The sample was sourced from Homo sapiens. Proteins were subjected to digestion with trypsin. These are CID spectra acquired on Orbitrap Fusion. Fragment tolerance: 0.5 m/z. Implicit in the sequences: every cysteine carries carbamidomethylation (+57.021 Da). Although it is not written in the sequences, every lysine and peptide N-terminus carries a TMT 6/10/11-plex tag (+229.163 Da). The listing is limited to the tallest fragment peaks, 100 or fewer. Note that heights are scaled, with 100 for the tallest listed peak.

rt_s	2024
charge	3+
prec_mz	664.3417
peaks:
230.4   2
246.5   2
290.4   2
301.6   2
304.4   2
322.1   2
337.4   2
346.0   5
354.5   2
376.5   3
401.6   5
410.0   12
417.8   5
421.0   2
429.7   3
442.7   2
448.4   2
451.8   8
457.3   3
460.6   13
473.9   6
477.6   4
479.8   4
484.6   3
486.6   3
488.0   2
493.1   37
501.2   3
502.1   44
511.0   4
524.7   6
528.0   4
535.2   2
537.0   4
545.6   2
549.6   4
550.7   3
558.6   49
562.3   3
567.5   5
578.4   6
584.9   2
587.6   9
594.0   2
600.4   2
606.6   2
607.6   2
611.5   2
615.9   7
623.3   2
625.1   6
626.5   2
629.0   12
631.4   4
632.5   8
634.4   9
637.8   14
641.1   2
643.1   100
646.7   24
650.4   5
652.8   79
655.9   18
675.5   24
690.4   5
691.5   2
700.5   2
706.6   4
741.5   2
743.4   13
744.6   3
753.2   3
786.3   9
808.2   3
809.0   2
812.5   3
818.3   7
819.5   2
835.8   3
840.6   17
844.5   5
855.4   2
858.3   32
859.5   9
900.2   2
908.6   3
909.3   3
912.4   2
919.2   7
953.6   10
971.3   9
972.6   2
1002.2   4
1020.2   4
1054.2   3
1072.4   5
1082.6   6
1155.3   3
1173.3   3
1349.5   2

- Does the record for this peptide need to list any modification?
  Yes, the peptide has oxidation on M2.

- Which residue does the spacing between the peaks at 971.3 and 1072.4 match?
  The difference is 101.1, which corresponds to threonine (T), residue mass 101.0.

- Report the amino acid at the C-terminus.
  Arginine, symbol R.

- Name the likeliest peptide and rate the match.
  AM[+15.9949]NQQTTLDTPQLER (confidence 99%)

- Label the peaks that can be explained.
  429.7 y7^2+ | 502.1 b7-H2O^2+ | 558.6 b8-H2O^2+ | 562.3 b3 | 587.6 y10^2+ | 675.5 b10^2+ | 690.4 b4 | 691.5 b4 isotope | 743.4 y6 | 818.3 b5 | 819.5 b5 isotope | 858.3 y7 | 971.3 y8 | 1072.4 y9 | 1349.5 b10

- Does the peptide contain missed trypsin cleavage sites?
  No site was missed.

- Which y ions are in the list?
  y6, y7, y8, y9 and y10.

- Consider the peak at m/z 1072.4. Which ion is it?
  m/z 1072.4 is y9: the last 9 residues (TLDTPQLER), charge 1+.